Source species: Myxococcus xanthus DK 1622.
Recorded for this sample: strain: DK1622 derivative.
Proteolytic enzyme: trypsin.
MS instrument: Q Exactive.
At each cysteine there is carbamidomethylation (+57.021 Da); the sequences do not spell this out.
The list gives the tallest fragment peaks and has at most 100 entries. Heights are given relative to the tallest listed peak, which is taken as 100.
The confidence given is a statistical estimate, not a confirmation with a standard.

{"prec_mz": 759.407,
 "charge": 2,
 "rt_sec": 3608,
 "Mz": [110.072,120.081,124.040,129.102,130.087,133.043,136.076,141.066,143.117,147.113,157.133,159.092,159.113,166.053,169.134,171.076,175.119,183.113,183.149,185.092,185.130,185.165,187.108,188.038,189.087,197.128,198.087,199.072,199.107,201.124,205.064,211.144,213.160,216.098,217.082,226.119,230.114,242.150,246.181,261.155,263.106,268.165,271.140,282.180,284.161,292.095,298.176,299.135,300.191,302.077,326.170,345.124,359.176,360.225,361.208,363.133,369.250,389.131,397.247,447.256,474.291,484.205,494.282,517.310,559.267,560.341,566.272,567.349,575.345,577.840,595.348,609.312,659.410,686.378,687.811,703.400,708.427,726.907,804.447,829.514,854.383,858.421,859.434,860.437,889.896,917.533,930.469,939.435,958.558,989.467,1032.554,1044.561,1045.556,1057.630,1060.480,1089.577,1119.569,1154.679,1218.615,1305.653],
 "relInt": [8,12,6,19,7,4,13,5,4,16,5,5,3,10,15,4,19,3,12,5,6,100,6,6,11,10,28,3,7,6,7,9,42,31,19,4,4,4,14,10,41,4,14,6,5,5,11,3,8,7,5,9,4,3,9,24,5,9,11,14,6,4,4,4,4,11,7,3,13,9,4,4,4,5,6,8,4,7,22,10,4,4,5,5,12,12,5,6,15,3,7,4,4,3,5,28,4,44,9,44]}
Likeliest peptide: LVSEGDLTQTLDVK (firm)
Modified residues: none
Intensity explained: 36%
Cleavages seen: 12 of 13
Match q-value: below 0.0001
Protein: Methyl-accepting chemotaxis protein (MXAN_0878, Q1DDY4)
Location: 316-329
Organism: Myxococcus xanthus
Observed mass: 1516.799 Da
Residues whose order the peaks leave open: L1-V2
What each peak is:
129.10: y1-18
130.09: y1-17
147.11: y1
185.17: a2
213.16: b2
246.18: y2
282.18: b3-18
300.19: b3
361.21: y3
389.13: internal-SEGD
474.29: y4
575.35: y5
686.38: y6-17
703.40: y6
804.45: y7
917.53: y8
1032.55: y9
1089.58: y10
1218.62: y11
1305.65: y12